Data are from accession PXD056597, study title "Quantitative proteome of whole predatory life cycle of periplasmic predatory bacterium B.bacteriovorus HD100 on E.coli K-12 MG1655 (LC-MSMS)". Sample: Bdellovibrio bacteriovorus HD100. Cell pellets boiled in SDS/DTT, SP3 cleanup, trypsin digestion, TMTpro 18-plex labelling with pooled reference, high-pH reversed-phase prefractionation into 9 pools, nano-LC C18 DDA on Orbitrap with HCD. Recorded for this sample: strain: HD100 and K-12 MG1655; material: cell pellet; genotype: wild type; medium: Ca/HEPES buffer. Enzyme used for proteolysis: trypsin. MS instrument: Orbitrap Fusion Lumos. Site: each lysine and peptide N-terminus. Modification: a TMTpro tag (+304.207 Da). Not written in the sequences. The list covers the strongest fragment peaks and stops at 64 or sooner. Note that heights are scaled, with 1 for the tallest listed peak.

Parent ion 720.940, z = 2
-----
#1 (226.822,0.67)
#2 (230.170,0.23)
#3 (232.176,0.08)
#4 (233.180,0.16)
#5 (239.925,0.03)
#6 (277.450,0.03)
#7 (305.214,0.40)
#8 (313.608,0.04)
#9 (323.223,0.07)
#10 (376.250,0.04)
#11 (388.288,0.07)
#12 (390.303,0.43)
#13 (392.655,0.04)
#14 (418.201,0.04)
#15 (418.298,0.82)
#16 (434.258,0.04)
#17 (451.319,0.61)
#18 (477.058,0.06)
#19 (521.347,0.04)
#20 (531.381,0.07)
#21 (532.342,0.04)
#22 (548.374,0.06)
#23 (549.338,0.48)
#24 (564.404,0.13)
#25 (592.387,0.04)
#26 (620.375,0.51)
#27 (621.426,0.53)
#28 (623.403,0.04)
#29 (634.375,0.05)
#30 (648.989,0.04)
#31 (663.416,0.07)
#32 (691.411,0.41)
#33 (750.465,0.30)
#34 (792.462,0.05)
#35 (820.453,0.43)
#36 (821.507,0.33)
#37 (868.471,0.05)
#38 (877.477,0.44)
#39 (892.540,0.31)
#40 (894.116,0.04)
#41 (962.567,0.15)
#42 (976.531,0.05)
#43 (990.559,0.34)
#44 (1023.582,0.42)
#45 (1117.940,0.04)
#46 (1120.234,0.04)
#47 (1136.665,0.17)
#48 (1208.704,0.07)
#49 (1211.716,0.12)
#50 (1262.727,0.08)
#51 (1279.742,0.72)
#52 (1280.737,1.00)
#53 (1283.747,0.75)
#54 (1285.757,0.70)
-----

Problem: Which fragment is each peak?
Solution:
418.298  b_1
451.319  y_1
621.426  y_3
620.375  b_3
549.338  b_2
877.477  b_6
820.453  b_5
390.303  a_1
1023.582  y_7
691.411  b_4
305.214  whole tag
990.559  b_7
821.507  y_5
892.540  y_6
750.465  y_4
962.567  a_7
564.404  y_2
663.416  a_4
792.462  a_5
521.347  a_2

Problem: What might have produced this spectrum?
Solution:
#1 IMAAEGIK - 0.99

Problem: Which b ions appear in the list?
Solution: b1, b2, b3, b4, b5, b6 and b7.